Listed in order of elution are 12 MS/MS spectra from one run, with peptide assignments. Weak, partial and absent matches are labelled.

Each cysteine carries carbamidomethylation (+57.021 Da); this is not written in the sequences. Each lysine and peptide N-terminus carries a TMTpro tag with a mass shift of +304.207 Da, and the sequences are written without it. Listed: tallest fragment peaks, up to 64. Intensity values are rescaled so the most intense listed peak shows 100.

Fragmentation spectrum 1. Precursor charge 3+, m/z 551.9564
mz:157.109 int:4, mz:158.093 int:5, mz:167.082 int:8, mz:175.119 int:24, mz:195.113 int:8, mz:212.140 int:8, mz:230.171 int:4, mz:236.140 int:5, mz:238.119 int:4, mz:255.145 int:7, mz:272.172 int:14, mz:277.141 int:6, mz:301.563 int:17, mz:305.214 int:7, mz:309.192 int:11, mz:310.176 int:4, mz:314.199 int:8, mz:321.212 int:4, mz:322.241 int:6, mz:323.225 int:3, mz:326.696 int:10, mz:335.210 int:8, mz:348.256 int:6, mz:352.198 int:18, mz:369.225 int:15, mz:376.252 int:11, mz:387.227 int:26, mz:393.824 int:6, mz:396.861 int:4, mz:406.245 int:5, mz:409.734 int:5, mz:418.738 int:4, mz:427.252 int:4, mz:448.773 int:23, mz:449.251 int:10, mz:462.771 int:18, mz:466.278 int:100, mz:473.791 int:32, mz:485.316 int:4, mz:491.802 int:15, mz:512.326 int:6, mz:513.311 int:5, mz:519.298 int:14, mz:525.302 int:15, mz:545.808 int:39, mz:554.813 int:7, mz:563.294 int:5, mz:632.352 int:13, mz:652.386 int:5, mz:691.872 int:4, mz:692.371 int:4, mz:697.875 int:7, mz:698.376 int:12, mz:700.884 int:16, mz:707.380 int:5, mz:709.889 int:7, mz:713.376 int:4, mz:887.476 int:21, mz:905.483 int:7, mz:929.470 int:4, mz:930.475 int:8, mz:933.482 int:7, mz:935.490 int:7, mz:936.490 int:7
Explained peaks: y1 +R (175.12), y2 +P (272.17), y3 +P (369.23), y4 +P (466.28), b1 +A (376.25), b2 +H (513.31), b3^2 +R (335.21), b5^2 +PS (427.25), b6^2 +A (462.77), y1-H2O (157.11), y1-NH3 (158.09), y2-NH3 (255.15), y3-NH3 (352.20), y4-NH3 (449.25), y6-H3PO4 (632.35), y9-H3PO4 (887.48), b3-NH3 (652.39), b3-NH3^2 (326.70), b5-NH3^2 (418.74), b8-H3PO4^2 (545.81), a1 (348.26), a2 (485.32), prec-H3PO4^3 (519.30), int(PP) (195.11), tag ion (305.21)
Suggested sequence: AHRPSAPS[Phospho]PPPR (0.99)
Mods: phosphorylation on S8 | Formula: C63[13C]7H114N21[15N]2O21P | Monoisotopic mass: 1652.8473 Da | Bond coverage: 9 of 11

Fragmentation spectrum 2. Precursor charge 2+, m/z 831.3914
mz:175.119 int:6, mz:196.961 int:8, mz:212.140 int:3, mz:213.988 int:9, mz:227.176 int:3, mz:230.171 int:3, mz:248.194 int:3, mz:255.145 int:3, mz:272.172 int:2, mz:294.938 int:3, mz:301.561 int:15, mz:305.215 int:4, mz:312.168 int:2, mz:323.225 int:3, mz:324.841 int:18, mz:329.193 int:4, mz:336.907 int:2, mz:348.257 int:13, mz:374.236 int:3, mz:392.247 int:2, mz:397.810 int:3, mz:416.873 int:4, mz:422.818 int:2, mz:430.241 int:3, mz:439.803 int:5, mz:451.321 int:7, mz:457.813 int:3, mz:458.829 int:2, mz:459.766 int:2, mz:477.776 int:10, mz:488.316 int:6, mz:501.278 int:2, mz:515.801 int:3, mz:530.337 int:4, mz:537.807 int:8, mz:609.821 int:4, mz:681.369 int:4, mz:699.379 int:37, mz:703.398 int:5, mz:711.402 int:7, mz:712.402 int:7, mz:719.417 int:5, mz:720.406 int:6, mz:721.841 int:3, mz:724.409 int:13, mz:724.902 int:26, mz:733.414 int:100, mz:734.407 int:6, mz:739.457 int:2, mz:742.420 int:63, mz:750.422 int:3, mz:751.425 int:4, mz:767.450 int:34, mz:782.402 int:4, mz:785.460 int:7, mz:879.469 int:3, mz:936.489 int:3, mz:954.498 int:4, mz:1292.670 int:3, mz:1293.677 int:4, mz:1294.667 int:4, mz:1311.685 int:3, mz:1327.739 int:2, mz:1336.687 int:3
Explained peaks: y1 +R (175.12), y2 +P (272.17), y3 +G (329.19), y4 +T (430.24), y5 +A (501.28), y7 +PT (699.38), y2-NH3 (255.15), y3-NH3 (312.17), y7-H2O (681.37), y9-H3PO4 (879.47), y10-H3PO4 (936.49), b2-H3PO4 (530.34), tag ion (305.22)
Suggested sequence: S[Phospho]RGPT[Phospho]PTATGPR (0.70) or S[Phospho]RGPTPT[Phospho]ATGPR (0.20)
The doubt is over which residue is modified.

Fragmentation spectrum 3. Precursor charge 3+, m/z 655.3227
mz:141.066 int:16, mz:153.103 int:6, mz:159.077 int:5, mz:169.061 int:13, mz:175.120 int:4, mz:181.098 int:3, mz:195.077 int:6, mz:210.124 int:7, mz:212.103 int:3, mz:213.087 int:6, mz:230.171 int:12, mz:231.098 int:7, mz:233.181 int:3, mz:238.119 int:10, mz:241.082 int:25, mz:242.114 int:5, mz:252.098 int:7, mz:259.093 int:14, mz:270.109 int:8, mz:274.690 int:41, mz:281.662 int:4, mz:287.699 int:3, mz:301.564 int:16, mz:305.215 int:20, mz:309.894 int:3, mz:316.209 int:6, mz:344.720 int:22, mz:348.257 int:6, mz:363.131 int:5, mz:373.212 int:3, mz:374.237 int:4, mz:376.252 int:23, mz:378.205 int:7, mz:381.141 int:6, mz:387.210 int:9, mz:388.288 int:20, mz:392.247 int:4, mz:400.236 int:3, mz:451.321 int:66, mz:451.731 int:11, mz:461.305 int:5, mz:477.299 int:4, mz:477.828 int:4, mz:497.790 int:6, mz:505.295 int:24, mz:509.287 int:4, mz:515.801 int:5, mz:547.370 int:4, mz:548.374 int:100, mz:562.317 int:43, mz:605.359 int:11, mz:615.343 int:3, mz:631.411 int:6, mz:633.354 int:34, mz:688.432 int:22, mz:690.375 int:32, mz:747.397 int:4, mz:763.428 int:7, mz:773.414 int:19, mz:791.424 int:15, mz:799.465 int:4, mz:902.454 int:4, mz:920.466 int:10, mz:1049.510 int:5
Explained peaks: y1 +K (451.32), y2 +P (548.37), y2^2 (274.69), b1 +A (376.25), b2 +E (505.30), b3 +G (562.32), b4 +A (633.35), b5 +G (690.38), b6 +T (791.42), b7 +E (920.47), b8 +E (1049.51), y3-H3PO4 (631.41), y3-H3PO4^2 (316.21), y4-H3PO4 (688.43), y4-H3PO4^2 (344.72), b4-H2O (615.34), b6-H2O (773.41), b7-H2O (902.45), a1 (348.26), a2 (477.30), a4 (605.36), a6 (763.43), int(GT-H2O) (141.07), int(GT) (159.08), int(TE-H2O) (213.09), int(TE) (231.10), int(EE-H2O) (241.08), int(EE) (259.09), tag ion (305.22)
Suggested sequence: AEGAGTEEEGT[Phospho]PK (0.99)
Mods: phosphorylation on T11 | Formula: C67[13C]14H133N16[15N]4O33P | Monoisotopic mass: 1962.9433 Da | Bond coverage: 10 of 12

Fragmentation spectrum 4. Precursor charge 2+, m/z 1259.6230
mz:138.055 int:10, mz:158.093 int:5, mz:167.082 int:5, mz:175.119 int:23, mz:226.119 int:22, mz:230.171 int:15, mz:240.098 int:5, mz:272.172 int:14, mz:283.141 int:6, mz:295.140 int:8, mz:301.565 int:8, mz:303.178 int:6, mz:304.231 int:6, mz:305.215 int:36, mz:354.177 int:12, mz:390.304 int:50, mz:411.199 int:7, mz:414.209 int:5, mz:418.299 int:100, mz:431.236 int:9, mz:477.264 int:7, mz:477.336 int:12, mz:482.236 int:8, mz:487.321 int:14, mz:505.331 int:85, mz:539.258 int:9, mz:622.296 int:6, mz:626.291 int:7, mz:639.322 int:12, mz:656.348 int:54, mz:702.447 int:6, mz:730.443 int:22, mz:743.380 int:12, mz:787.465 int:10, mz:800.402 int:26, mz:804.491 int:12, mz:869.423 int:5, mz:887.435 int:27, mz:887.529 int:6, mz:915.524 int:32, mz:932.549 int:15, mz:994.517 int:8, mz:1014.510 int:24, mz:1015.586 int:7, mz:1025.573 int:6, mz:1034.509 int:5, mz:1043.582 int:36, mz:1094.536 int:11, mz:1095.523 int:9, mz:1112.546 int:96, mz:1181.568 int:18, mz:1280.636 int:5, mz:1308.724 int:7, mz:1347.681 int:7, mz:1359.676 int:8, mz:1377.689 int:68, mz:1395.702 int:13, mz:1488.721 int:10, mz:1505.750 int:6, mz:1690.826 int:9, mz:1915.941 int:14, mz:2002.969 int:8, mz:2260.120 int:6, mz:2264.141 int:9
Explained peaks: y1 +R (175.12), y2 +Q (303.18), y3 +Q (431.24), y5 +PQ (656.35), y6 +S (743.38), y7 +G (800.40), y8 +S (887.44), y10 +PQ (1112.55), b1 +L (418.30), b2 +S (505.33), b4 +PQ (730.44), b5 +G (787.47), b6 +Q (915.52), b7 +Q (1043.58), y1-NH3 (158.09), y3-NH3 (414.21), y5-NH3 (639.32), y8-H2O (869.42), y10-H2O (1094.54), y10-NH3 (1095.52), y11-H3PO4 (1181.57), y12-H3PO4 (1280.64), y13-H3PO4 (1377.69), y14-H3PO4 (1505.75), y16-H3PO4 (1690.83), y18-H3PO4 (1915.94), y19-H3PO4 (2002.97), b2-H2O (487.32), b7-H2O (1025.57), b10-H3PO4 (1308.72), a1 (390.30), a2 (477.34), a4 (702.45), a6 (887.53), a7 (1015.59), int(PQ) (226.12), int(PQG) (283.14), int(QQP) (354.18), int(PQGQ) (411.20), int(PQQQ) (482.24), int(PQGQQ) (539.26), tag ion (305.22)
Suggested sequence: LSPQGQQPVS[Phospho]PQSGSPQQQR (0.99)
Mods: phosphorylation on S10 | Formula: C96[13C]7H170N31[15N]2O38P | Monoisotopic mass: 2517.2298 Da | Bond coverage: 14 of 19

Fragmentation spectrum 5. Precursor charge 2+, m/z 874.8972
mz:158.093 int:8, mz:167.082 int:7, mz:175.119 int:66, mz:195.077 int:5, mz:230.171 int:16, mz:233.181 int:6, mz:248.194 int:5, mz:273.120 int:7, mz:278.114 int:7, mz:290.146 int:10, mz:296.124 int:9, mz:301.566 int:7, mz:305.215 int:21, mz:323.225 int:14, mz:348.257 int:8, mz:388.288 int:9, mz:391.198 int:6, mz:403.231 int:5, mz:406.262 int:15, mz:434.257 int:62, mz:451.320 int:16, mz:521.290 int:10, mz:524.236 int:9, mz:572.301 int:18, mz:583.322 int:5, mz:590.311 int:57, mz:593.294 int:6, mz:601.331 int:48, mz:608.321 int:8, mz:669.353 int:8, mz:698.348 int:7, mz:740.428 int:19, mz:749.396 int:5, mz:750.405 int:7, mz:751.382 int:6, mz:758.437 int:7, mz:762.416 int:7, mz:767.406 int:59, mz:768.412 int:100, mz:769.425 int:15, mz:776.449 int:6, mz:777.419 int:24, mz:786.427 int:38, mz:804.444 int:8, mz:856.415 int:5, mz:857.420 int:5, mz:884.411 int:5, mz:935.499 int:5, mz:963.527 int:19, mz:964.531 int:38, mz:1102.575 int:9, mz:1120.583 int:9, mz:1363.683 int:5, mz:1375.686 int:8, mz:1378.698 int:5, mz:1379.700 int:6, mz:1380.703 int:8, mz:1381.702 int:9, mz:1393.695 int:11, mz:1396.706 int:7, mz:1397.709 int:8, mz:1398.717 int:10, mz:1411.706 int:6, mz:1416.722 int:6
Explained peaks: y1 +R (175.12), y2 +D (290.15), y3 +L (403.23), y5 +PT (601.33), b1 +E (434.26), b2 +S (521.29), b5 +S[Phospho]PV (884.41), y1-NH3 (158.09), y2-NH3 (273.12), y5-H2O (583.32), y7-H3PO4 (767.41), y9-H3PO4 (963.53), b3-H3PO4 (590.31), b5-H3PO4 (786.43), a1 (406.26), a5 (856.42), tag ion (305.22)
Suggested sequence: ESS[Phospho]PVPS[Phospho]PTLDR (0.98)
Mods: phosphorylation on S3 and phosphorylation on S7 | Formula: C62[13C]7H116N16[15N]2O30P2 | Monoisotopic mass: 1747.7756 Da | Bond coverage: 7 of 11

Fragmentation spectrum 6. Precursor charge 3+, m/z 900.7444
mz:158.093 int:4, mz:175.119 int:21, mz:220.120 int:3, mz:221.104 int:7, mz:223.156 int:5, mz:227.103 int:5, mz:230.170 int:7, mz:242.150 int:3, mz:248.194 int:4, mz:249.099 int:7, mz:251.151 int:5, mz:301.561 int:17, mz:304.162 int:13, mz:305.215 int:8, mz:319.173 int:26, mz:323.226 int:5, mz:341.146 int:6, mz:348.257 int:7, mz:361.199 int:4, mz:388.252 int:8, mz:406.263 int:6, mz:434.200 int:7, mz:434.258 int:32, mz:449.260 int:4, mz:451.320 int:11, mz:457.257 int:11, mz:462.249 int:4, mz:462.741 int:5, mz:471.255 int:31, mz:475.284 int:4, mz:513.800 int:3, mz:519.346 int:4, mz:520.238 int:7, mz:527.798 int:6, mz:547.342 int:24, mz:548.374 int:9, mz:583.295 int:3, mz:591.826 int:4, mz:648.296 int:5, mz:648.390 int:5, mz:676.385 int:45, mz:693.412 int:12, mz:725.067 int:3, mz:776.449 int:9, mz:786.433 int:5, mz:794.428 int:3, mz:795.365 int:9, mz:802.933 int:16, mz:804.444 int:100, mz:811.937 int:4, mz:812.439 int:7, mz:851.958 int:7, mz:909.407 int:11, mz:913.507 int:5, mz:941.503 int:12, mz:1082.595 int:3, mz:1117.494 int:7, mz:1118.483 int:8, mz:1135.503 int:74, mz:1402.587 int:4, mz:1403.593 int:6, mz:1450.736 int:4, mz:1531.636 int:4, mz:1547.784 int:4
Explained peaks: y1 +R (175.12), y2 +E (304.16), y4 +SE (520.24), y5 +Q (648.30), y6 +F (795.37), y7 +N (909.41), y9 +PE (1135.50), b1 +E (434.26), b2 +L (547.34), b3 +E (676.39), b4 +Q (804.44), b5 +H (941.50), b5^2 (471.26), b6^2 +I (527.80), b7^2 +Q (591.83), y1-NH3 (158.09), y9-H2O (1117.49), y9-NH3 (1118.48), b4-H2O (786.43), b5-H2O^2 (462.25), b5-NH3^2 (462.74), a1 (406.26), a2 (519.35), a3 (648.39), a4 (776.45), a5 (913.51), int(HI-CO) (223.16), int(PE) (227.10), int(IQ) (242.15), int(HI) (251.15), int(PEN) (341.15), tag ion (305.22)
Suggested sequence: ELEQHIQTS[Phospho]DPENFQSEER (0.65) or ELEQHIQT[Phospho]SDPENFQSEER (0.30)
The doubt is over which residue is modified.

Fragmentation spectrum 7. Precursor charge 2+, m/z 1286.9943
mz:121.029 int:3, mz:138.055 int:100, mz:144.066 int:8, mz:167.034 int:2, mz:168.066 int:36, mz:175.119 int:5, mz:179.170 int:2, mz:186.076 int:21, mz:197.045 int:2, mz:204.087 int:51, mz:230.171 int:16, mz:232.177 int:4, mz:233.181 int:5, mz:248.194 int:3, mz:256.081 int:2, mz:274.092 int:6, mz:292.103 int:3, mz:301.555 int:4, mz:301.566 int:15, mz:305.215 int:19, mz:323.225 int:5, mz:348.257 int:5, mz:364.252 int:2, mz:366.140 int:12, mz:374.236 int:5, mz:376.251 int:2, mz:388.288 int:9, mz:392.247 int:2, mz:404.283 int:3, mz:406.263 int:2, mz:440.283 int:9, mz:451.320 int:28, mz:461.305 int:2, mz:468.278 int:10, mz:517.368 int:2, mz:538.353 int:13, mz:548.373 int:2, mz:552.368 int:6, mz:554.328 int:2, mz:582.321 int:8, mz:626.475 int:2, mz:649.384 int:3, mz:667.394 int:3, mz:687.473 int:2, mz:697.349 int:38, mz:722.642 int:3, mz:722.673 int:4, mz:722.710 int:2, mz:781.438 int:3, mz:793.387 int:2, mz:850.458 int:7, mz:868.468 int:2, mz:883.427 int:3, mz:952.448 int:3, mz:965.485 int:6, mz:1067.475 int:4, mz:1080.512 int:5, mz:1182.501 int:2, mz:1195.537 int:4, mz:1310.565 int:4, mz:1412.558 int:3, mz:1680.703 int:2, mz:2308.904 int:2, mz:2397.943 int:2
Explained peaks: y1 +K (451.32), y2 +S (538.35), y3 +E (667.39), y4 +N (781.44), b1 +Y (468.28), b2 +N (582.32), b3 +D (697.35), b4 +W (883.43), y3-H2O (649.38), y5-H3PO4 (850.46), y6-H3PO4 (965.49), y7-H3PO4 (1080.51), y8-H3PO4 (1195.54), y9-H3PO4 (1310.57), b5-H3PO4 (952.45), b6-H3PO4 (1067.48), b7-H3PO4 (1182.50), b9-H3PO4 (1412.56), a1 (440.28), a2 (554.33), tag ion (305.22)
Suggested sequence: YNDWS[Phospho]DDDDDS[Phospho]NESK (0.99)
Mods: phosphorylation on S5 and phosphorylation on S11 | Formula: C88[13C]14H149N21[15N]4O48P2 | Monoisotopic mass: 2571.9813 Da | Bond coverage: 8 of 14

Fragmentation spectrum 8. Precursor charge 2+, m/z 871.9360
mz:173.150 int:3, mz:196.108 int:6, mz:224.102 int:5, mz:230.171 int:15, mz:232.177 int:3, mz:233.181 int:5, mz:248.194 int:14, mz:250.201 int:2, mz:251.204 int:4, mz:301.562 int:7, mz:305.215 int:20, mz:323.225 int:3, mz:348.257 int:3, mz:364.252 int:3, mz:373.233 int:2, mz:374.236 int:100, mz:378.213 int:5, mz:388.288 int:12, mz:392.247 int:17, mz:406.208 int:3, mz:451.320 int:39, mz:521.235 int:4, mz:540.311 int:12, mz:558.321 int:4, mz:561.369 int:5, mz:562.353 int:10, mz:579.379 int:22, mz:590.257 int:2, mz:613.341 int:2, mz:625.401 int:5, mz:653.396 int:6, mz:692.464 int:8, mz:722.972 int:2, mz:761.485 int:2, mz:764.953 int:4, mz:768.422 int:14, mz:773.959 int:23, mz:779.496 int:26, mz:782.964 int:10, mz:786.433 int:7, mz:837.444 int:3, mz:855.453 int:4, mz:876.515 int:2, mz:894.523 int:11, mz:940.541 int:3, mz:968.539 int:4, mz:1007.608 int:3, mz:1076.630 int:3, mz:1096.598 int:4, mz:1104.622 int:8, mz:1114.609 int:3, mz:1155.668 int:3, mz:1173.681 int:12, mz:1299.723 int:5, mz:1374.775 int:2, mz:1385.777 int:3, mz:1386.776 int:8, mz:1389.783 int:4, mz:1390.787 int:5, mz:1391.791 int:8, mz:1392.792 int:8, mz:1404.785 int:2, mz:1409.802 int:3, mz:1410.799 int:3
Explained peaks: y1 +K (451.32), y2 +Q (579.38), y3 +I (692.46), y4 +S (779.50), y5 +D (894.52), y6 +I (1007.61), y2-H2O (561.37), y2-NH3 (562.35), y4-H2O (761.49), y5-H2O (876.52), y7-H3PO4 (1076.63), y8-H3PO4 (1173.68), tag ion (305.22)
Suggested sequence: S[Phospho]PS[Phospho]IDSIQK (0.90) or S[Phospho]PSIDS[Phospho]IQK (0.10)
The doubt is over which residue is modified.
Mods: phosphorylation on S1 and phosphorylation on S3 | Formula: C57[13C]14H123N13[15N]4O28P2 | Monoisotopic mass: 1741.8550 Da | Bond coverage: 6 of 8

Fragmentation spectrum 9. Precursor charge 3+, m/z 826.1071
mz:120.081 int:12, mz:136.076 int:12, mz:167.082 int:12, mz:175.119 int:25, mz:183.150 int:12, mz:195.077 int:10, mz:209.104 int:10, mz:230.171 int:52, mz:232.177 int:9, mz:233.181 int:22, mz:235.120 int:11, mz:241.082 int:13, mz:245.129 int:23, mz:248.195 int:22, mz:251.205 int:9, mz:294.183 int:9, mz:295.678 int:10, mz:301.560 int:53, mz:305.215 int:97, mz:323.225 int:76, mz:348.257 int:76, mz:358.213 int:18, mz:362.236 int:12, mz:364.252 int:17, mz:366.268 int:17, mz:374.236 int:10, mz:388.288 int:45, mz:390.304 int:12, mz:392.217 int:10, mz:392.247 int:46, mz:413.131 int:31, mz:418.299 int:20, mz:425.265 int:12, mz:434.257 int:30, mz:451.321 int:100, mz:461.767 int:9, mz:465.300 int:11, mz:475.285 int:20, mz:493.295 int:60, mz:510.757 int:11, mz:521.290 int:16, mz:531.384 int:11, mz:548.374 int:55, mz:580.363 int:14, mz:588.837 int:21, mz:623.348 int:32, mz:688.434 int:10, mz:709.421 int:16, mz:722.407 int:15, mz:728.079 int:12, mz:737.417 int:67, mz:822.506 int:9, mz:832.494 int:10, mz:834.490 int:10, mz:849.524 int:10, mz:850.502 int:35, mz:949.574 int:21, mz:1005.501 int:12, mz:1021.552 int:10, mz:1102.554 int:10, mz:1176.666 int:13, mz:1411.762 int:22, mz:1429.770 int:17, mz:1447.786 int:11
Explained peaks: y1 +K (451.32), y5 (849.52), y5^2 (425.27), y8 +PTE (1176.67), y8^2 (588.84), b1 +S (392.25), b2 +T (493.30), b4 +PF (737.42), b5 +I (850.50), b6 +V (949.57), y9-H3PO4^2 (623.35), y11-H3PO4 (1429.77), b2-H2O (475.29), b5-H2O (832.49), a1 (364.25), a2 (465.30), a4 (709.42), a5 (822.51), int(PFI) (358.21), immonium F (120.08), tag ion (305.22)
Suggested sequence: STPFIVPSS[Phospho]PTEQGGRK (0.95)
Mods: phosphorylation on S9 | Formula: C94[13C]14H177N24[15N]4O35P | Monoisotopic mass: 2475.3020 Da | Bond coverage: 8 of 16

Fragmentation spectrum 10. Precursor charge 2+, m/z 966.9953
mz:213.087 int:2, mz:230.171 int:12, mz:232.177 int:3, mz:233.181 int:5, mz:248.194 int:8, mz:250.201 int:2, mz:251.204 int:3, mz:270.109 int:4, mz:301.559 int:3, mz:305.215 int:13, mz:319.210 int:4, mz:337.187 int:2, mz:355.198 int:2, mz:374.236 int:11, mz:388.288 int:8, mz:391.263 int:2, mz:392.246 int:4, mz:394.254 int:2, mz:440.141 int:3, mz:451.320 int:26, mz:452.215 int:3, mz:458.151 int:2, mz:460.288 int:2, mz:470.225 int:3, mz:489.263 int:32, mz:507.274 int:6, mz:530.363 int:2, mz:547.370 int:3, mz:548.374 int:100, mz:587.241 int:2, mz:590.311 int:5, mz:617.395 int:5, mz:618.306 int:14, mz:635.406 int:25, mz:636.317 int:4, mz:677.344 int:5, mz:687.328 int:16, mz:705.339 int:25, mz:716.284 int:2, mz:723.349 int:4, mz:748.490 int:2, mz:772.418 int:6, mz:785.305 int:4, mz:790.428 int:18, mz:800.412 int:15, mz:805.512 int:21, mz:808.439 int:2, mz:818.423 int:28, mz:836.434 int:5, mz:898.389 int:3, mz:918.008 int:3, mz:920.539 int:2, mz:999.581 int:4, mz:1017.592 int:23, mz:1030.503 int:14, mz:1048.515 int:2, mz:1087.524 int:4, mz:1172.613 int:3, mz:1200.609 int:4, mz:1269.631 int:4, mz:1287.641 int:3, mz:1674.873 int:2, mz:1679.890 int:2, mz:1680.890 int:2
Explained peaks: y1 +K (451.32), y2 +P (548.37), y3 +S (635.41), y4 +L (748.49), y5 +G (805.51), y6 +D (920.54), y7 +P (1017.59), b2 +S[Phospho]D (587.24), b3 +E (716.28), y2-H2O (530.36), y3-H2O (617.40), y7-H2O (999.58), b2-H3PO4 (489.26), b3-H3PO4 (618.31), b4-H3PO4 (705.34), b4-H2O (785.31), b5-H3PO4 (818.42), b5-H2O (898.39), b7-H3PO4 (1030.50), b8-H3PO4 (1087.52), b9-H3PO4 (1200.61), b10-H3PO4 (1287.64), prec-H3PO4^2 (918.01), int(PD) (213.09), int(PDG) (270.11), int(GLSP) (355.20), int(PDGLS) (470.23), tag ion (305.22)
Suggested sequence: S[Phospho]DESLPDGLSPK (0.85) or SDES[Phospho]LPDGLSPK (0.15)
The doubt is over which residue is modified.
Mods: phosphorylation on S1 | Formula: C68[13C]14H136N15[15N]4O31P | Monoisotopic mass: 1931.9738 Da | Bond coverage: 9 of 11

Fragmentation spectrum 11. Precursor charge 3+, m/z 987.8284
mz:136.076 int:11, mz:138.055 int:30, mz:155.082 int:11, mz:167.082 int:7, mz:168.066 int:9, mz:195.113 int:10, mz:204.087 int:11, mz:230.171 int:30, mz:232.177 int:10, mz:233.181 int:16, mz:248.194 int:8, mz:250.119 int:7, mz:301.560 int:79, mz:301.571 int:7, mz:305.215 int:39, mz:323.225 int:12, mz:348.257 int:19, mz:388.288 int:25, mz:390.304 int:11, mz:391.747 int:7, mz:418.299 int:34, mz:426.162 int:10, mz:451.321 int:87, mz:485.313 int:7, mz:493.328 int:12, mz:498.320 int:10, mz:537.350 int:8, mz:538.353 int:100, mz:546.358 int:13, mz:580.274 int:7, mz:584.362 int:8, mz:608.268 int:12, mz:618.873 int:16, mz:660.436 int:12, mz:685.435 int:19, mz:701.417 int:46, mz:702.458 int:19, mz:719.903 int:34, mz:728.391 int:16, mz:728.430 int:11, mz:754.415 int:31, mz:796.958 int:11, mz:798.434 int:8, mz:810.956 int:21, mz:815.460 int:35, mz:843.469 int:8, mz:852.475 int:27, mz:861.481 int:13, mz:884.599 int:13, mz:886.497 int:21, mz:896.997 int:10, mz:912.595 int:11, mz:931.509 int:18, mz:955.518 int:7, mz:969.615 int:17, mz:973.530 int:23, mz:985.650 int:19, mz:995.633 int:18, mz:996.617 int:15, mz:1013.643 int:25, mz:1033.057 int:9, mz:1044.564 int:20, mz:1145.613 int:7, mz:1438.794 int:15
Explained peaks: y1 +K (451.32), y2 +S (538.35), y3 +Y (701.42), y4 +N (815.46), y5 +A (886.50), y6 +S (973.53), y7 +A (1044.56), y8 +T (1145.61), b1 +L (418.30), b2 +Q (546.36), b3 +R (702.46), b5 +PL (912.60), b6 +T (1013.64), b8^2 +PG (584.36), y4-NH3 (798.43), y6-H2O (955.52), b3-NH3 (685.44), b4-NH3^2 (391.75), b6-H2O (995.63), b6-NH3 (996.62), b6-H2O^2 (498.32), b9-H3PO4^2 (618.87), b11-H3PO4 (1438.79), b11-H3PO4^2 (719.90), a1 (390.30), a5 (884.60), a6 (985.65), int(PG) (155.08), immonium Y (136.08), tag ion (305.22)
Suggested sequence: LQRPLTPGS[Phospho]SDS[Phospho]LTASANYSK (0.85) or LQRPLTPGSS[Phospho]DS[Phospho]LTASANYSK (0.05)
The doubt is over which residue is modified.
Mods: phosphorylation on S9 and phosphorylation on S12 | Formula: C109[13C]14H205N29[15N]4O46P2 | Monoisotopic mass: 2960.4543 Da | Bond coverage: 14 of 20

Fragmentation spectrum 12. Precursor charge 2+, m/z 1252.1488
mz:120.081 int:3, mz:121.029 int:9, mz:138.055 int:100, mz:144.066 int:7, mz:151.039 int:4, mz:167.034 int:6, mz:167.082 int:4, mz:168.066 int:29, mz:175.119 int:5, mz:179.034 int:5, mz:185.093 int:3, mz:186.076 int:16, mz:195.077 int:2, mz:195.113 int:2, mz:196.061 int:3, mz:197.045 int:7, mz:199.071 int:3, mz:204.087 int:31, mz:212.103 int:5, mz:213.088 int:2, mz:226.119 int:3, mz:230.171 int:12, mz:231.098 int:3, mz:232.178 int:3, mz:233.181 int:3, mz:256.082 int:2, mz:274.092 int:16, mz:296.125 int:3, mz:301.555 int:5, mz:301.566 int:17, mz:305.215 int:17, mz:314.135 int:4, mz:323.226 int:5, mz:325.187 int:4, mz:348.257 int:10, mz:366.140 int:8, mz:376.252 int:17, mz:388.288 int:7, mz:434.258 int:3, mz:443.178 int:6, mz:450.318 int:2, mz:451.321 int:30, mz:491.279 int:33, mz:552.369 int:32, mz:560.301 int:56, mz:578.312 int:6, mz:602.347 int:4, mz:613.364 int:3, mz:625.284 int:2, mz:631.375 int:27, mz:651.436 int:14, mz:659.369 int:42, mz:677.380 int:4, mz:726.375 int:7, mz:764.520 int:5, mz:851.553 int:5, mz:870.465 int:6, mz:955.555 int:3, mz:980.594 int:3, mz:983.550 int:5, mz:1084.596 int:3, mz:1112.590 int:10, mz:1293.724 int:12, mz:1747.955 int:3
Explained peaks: y1 +K (451.32), y2 +T (552.37), y3 +V (651.44), y4 +L (764.52), y5 +S (851.55), y6 +E (980.59), y9 +PSE (1293.72), b1 +A (376.25), b2 +D (491.28), b3-H3PO4 (560.30), b4-H3PO4 (659.37), b6-H3PO4 (870.47), b7-H3PO4 (983.55), b8-H3PO4 (1112.59), a1 (348.26), int(EPS-H2O) (296.13), int(EPS) (314.14), int(PNL) (325.19), int(EPSE) (443.18), tag ion (305.22)
Suggested sequence: ADS[Phospho]VPNLEPSEESLVTK (0.99)
Mods: phosphorylation on S3 | Formula: C93[13C]14H178N21[15N]4O40P | Monoisotopic mass: 2502.2752 Da | Bond coverage: 9 of 16

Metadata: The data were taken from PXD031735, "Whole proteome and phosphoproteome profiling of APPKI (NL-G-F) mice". Biological source: Mus musculus. Proteins were digested with trypsin. Fragment spectra were generated by HCD and measured on Q Exactive HF.